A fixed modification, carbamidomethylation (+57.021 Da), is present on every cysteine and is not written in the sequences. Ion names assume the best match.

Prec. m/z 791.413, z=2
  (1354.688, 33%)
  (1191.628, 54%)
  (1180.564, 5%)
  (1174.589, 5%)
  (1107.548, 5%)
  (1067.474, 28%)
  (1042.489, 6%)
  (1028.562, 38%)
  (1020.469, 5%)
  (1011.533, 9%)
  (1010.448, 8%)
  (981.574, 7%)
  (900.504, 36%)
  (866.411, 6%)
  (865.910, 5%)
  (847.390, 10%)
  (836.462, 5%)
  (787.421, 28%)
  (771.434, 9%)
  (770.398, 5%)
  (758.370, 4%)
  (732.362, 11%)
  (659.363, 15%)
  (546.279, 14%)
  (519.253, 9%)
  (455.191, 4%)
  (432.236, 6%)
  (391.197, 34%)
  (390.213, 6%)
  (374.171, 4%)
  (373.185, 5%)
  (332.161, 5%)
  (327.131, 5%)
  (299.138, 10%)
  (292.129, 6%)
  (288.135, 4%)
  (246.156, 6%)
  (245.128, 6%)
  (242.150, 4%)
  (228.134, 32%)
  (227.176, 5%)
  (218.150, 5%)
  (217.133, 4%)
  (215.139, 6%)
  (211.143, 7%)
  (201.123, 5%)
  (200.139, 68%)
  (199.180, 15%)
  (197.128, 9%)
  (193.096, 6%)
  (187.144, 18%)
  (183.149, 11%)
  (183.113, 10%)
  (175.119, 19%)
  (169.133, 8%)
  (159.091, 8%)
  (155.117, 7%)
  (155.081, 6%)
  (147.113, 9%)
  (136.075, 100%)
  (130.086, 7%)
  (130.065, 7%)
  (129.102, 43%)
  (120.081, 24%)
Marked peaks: {"y1 +R": 175.12, "y2 +A": 246.16, "y3 +W": 432.24, "y4 +N": 546.28, "y5 +L": 659.36, "y6 +Q": 787.42, "y7 +L": 900.50, "y8 +Q": 1028.56, "y9 +Y": 1191.63, "y10 +Y": 1354.69, "b2 +NL": 228.13, "b3 +Y": 391.20, "y6-NH3": 770.40, "y8-NH3": 1011.53, "y9-NH3": 1174.59, "b3-H2O": 373.19, "b3-NH3": 374.17, "a2": 200.14, "int(QL)": 242.15, "int(YQ)": 292.13, "int(YY-CO)": 299.14, "int(YY)": 327.13, "int(YYQ)": 455.19, "imm. Y": 136.08, "imm. W": 159.09}
Peptide candidates:
1) NLYYQLQLNWAR: 99%
PTMs: none; Explained intensity: 60%; Backbone bonds with an ion: 10 of 11; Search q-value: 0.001; Order not fixed by the main ion series: N1-L2

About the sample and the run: The peptides result from digestion with trypsin. Setup: Q Exactive HF, HCD.